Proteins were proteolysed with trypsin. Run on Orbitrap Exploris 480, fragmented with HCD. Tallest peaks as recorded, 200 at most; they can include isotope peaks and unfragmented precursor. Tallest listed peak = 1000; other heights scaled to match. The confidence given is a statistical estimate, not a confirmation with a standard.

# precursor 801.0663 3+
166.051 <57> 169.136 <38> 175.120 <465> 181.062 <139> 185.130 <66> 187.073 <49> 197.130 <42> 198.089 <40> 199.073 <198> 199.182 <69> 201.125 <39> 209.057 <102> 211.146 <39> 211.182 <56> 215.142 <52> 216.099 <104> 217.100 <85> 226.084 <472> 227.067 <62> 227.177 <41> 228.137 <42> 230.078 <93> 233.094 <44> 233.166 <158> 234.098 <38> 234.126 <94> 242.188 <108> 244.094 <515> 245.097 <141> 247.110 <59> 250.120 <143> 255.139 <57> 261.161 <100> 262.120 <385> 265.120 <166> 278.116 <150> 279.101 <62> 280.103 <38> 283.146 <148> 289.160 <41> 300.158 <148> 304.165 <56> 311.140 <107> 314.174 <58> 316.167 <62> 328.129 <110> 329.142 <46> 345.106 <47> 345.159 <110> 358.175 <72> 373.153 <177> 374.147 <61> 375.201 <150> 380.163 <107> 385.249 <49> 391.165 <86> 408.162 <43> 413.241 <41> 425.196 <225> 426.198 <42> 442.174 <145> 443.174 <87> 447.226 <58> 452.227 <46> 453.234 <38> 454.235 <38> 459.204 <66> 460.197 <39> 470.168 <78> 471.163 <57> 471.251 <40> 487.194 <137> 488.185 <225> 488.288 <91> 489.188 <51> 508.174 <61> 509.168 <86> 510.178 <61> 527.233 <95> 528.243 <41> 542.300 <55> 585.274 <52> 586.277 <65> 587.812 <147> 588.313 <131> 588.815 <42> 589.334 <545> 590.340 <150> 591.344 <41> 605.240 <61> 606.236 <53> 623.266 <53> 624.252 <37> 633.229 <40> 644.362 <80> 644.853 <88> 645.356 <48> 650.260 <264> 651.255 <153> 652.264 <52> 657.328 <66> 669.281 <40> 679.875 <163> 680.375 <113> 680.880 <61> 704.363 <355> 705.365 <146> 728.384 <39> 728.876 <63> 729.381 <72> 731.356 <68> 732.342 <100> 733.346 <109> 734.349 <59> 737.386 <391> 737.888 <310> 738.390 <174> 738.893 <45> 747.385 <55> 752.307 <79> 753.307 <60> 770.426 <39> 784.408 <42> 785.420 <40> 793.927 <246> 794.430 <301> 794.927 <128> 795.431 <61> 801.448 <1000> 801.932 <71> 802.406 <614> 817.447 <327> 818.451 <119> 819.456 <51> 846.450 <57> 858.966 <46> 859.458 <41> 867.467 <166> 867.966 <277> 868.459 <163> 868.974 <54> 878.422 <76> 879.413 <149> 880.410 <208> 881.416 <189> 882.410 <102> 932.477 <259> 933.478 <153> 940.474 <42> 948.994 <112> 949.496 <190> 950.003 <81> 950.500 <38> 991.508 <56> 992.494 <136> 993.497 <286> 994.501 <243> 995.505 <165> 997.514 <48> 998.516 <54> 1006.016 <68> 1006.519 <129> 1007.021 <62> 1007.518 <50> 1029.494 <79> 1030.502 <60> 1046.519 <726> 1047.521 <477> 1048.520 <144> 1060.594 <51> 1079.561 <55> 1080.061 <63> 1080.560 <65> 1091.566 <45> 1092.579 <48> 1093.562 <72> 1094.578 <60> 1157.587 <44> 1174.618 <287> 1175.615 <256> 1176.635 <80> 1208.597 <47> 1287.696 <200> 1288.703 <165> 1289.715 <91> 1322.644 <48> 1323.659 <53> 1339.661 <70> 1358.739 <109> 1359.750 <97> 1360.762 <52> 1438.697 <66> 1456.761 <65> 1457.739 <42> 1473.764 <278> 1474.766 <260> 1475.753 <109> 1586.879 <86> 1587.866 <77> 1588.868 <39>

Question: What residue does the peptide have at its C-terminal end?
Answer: Residue: arginine (R).

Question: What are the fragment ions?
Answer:
y9	1046.519
y5	589.334
b2	244.094
y9 isotope	1047.521
b2-H2O	226.084
y1	175.120
y13²⁺	737.386
internal NF	262.120
y6	704.363
y7	817.447
y13²⁺ isotope	737.888
y14²⁺ isotope	794.430
y10	1174.618
y13	1473.764
y15²⁺ isotope	867.966
b5-H2O	650.260
y13 isotope	1474.766
y8	932.477
y10 isotope	1175.615
y14²⁺	793.927
b4-NH3	488.185
y11	1287.696
y16²⁺ isotope	949.496
b3-H2O	373.153
y13²⁺ 2nd isotope	738.390
y15²⁺	867.467
y11 isotope	1288.703
y12²⁺	679.875
internal FL-CO	233.166
y8 isotope	933.478
y3	375.201
internal NY	278.116
y5 isotope	590.340
internal LN(deam)A	300.158
internal YF-CO	283.146
y10²⁺	587.812
y6 isotope	705.365
y9 2nd isotope	1048.520
internal NY-CO	250.120
b2 isotope	245.097
b4-H2O	487.194
y10²⁺ isotope	588.313
y17²⁺ isotope	1006.519
y14²⁺ 2nd isotope	794.927
y7 isotope	818.451
y12²⁺ isotope	680.375
y16²⁺	948.994
y12	1358.739
internal LK	242.188
internal YF	311.140
a2	216.099
internal FL	261.161
y12 isotope	1359.750
internal NF-CO	234.126
internal ND	230.078
y4	488.288
y11 2nd isotope	1289.715
b3	391.165
y16²⁺ 2nd isotope	950.003
y11²⁺	644.362
y9-NH3	1029.494
y13-NH3²⁺ isotope	729.381
y3-NH3	358.175
y17²⁺	1006.016
internal AL	185.130
y18²⁺ 2nd isotope	1080.560
y13-NH3²⁺	728.876
y18²⁺ isotope	1080.061
y17²⁺ 2nd isotope	1007.021
b2-NH3	227.067
y12²⁺ 2nd isotope	680.880
y14²⁺ 3rd isotope	795.431
y9-NH3 isotope	1030.502
internal FLN(deam)A	447.226
internal LAE	314.174
y2	304.165
y18²⁺	1079.561
y12 2nd isotope	1360.762
internal TL	215.142
b4-NH3 isotope	489.188
y7 2nd isotope	819.456
y17²⁺ 3rd isotope	1007.518
internal N(deam)A	187.073
y17-NH3²⁺	997.514
y13²⁺ 3rd isotope	738.893
y10-NH3	1157.587
y10²⁺ 2nd isotope	588.815
internal TL-H2O	197.130
y16-NH3²⁺	940.474
internal LN(deam)AL	413.241
y5 2nd isotope	591.344
y13-H2O²⁺	728.384
y16²⁺ 3rd isotope	950.500

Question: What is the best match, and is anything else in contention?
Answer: ENFNYFLN(deam)ALKNDLDTLAER - near certain, 99%

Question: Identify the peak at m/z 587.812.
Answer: The peak at m/z 587.812 is assigned to y10²⁺, which represents the last 10 residues (KNDLDTLAER), charge 2+.

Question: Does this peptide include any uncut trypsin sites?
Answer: Cleavage did not occur after K11; the total is 1.